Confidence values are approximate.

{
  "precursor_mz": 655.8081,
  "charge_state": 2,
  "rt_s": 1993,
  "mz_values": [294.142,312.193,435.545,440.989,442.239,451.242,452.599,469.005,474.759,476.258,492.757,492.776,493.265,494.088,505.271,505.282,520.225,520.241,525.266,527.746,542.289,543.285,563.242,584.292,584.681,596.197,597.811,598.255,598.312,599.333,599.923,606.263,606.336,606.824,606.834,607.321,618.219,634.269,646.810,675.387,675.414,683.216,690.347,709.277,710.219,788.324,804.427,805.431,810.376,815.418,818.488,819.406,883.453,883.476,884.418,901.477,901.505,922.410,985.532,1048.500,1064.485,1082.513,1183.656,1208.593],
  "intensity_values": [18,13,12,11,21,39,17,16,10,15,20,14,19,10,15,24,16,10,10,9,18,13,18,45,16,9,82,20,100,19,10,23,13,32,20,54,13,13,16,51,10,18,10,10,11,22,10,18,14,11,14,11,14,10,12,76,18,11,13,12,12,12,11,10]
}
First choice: EVT[Phospho]PEGLQMVK
Chance of being right: 99%
Elemental formula: C53H92N13O21PS; Theoretical neutral mass: 1309.5989 Da; Precursor error: +2.1 ppm; Share of listed intensity explained: 30%; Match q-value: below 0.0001; Precursor neutral mass: 1309.602 Da
Matched peaks: 442.239 [y(8)-H2O 2+]; 451.242 [y(8) 2+]; 492.757 [y(9)-H3PO4 2+]; 505.282 [y(4)]; 525.266 [int. PEGLQ]; 542.289 [y(10)-H3PO4 2+]; 606.824 [precursor-H3PO4 2+]; 618.219 [b(5)-H2O]; 646.810 [precursor-H2O 2+]; 675.387 [y(6)]; 788.324 [b(7)-H2O]; 804.427 [y(7)]; 883.476 [y(8)-H2O]; 901.477 [y(8)]; 1064.485 [y(9)-H2O]; 1082.513 [y(9)]

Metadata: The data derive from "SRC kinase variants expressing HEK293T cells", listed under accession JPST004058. Derived from Homo sapiens. Proteolytic enzyme: trypsin.